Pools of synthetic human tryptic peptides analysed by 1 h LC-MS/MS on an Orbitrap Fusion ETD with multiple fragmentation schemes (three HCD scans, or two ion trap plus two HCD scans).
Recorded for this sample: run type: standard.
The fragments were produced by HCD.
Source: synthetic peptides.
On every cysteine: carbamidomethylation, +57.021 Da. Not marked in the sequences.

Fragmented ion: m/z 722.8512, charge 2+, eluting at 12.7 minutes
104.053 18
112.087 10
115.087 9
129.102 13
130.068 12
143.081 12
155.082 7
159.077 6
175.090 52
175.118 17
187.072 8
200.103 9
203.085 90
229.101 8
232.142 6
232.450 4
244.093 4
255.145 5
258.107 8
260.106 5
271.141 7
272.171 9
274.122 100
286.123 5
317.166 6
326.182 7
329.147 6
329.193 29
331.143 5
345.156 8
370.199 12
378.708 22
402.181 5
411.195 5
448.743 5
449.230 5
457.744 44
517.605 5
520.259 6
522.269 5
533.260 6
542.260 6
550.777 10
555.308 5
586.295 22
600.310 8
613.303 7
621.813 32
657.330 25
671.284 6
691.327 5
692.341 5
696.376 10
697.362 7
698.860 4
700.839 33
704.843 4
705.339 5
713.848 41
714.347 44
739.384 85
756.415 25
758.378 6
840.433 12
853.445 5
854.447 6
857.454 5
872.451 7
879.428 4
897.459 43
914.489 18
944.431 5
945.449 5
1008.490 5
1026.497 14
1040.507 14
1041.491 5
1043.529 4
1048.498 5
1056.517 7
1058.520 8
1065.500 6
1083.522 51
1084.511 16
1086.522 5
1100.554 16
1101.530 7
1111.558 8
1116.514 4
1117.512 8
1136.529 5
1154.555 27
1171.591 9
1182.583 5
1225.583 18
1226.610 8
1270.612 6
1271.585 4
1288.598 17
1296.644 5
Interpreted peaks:
| m/z | ion |
|---|---|
| 274.122 | b3 |
| 203.085 | b2 |
| 739.384 | y7-NH3 |
| 175.090 | a2 |
| 1083.522 | y11-NH3 |
| 714.347 | precursor-NH3²⁺ |
| 457.744 | y9²⁺ |
| 897.459 | y9-NH3 |
| 713.848 | precursor-H2O²⁺ |
| 621.813 | y13²⁺ |
| 329.193 | y3 |
| 1154.555 | y12-NH3 |
| 756.415 | y7 |
| 657.330 | y14²⁺ |
| 378.708 | y7²⁺ |
| 586.295 | y12²⁺ |
| 1225.583 | y13-NH3 |
| 914.489 | y9 |
| 104.053 | M immonium |
| 175.118 | y1 |
| 1100.554 | y11 |
| 1026.497 | y10-NH3 |
| 143.081 | int. AA |
| 370.199 | y7-NH3²⁺ |
| 840.433 | y8-NH3 |
| 112.087 | R-NH3 immonium |
| 550.777 | y11²⁺ |
| 200.103 | int. AAG |
| 115.087 | int. AA-CO |
| 272.171 | y2 |
| 1171.591 | y12 |
| 345.156 | b4 |
| 258.107 | int. AGE |
| 187.072 | int. GE |
| 613.303 | y13-NH3²⁺ |
| 155.082 | int. GP |
| 271.141 | int. AAAG |
| 329.147 | int. AAGE |
| 671.284 | b8-H2O |
| 159.077 | int. GT |
| 542.260 | y11-NH3²⁺ |
| 317.166 | a4 |
| 555.308 | y5-NH3 |
| 448.743 | y9-H2O²⁺ |
| 1296.644 | y14-NH3 |
| 449.230 | y9-NH3²⁺ |
| 402.181 | b5 |
| 255.145 | y2-NH3 |
| 857.454 | y8 |
| 522.269 | y10²⁺ |
| 1043.529 | y10 |
| 244.093 | int. GEG |
| 1116.514 | b12 |
Sequences that fit:
1. MAAAGEGTPSSRGPR (99%)
Molecular formula: C57H97N21O21S
Precursor mass error: -0.7 ppm
Matched intensity: 75%
Bond coverage: 11 of 14
Neutral mass: 1443.688 Da